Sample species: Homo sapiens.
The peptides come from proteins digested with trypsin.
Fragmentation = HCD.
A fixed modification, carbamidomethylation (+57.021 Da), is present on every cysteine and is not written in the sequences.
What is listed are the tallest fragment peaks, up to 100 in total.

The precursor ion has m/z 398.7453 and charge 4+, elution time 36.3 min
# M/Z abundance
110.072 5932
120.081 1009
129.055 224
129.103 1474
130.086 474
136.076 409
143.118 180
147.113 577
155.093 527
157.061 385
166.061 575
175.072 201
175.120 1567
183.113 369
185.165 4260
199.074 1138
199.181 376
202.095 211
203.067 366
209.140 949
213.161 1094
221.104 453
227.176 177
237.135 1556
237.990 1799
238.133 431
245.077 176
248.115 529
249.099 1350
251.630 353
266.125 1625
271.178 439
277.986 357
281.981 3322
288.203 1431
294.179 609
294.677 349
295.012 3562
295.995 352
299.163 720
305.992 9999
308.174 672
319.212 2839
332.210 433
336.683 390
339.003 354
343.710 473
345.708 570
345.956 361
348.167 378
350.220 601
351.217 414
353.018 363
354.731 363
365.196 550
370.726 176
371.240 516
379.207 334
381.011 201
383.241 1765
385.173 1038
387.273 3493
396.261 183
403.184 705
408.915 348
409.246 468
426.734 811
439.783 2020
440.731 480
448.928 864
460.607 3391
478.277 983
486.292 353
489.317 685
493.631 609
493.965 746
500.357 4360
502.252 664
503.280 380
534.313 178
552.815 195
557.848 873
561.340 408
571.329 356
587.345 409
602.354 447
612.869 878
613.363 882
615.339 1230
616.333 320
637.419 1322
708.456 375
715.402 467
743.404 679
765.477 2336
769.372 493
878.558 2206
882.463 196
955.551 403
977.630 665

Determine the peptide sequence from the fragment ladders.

The 4+ precursor at m/z 398.7453 corresponds to a neutral mass of 1590.952 Da.

y ladder, starting at 19.018 for water plus a proton, read from the C-terminus:
y1 175.120: +156.102 = R
y2 288.203: +113.083 = L/I
y3 387.273: +99.070 = V
y4 500.357: +113.084 = L/I
y5 637.419: +137.062 = H
y6 708.456: +71.037 = A
y7 765.477: +57.021 = G
y8 878.558: +113.081 = L/I
y9 977.630: +99.072 = V
Whole peptide (MH+) minus the last y ion: 614.33 = an unresolved gap

Here is the b series, read from the N-terminus and starting from a proton (1.007):
b2 213.161: +212.154 = a gap that fits L/I + V (order open)
b3 350.220: +137.059 = H
b4 478.277: +128.057 = Q
b5 615.339: +137.062 = H
b? 955.551: +340.212 = an unresolved gap

Partial sequence: <gap 212.154>HQHVLGAHLVLR. L stands for leucine or isoleucine, which have the same mass.

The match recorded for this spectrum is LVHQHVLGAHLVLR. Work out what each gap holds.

Gap 212.154 -> LV (212.152)
Peptide mass: 1590.947 Da (calculated).

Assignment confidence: high, 99%
Peak identities: {"y1": 175.120, "y2": 288.203, "y3": 387.273, "y4": 500.357, "y5": 637.419, "y5^2": 319.212, "y6": 708.456, "y6^2": 354.731, "y7": 765.477, "y7^2": 383.241, "y8": 878.558, "y8^2": 439.783, "y9": 977.630, "y9^2": 489.317, "y10^2": 557.848, "y12^3": 460.607, "y12^4": 345.708, "y13^3": 493.631, "b2": 213.161, "b3": 350.220, "b4": 478.277, "b5": 615.339, "b5^2": 308.174, "b9": 955.551, "y2-NH3": 271.178, "y11-NH3^2": 613.363, "b3-H2O": 332.210, "a2": 185.165, "a5": 587.345, "int(VH-CO)": 209.140, "int(VH)": 237.135, "int(HQ)": 266.125, "int(VHQ)": 365.196, "int(LGAH)": 379.207, "int(HQH)": 403.184, "int(VHQH)": 502.252, "H immonium": 110.072, "y12^4 isotope": 345.956, "y13^3 isotope": 493.965}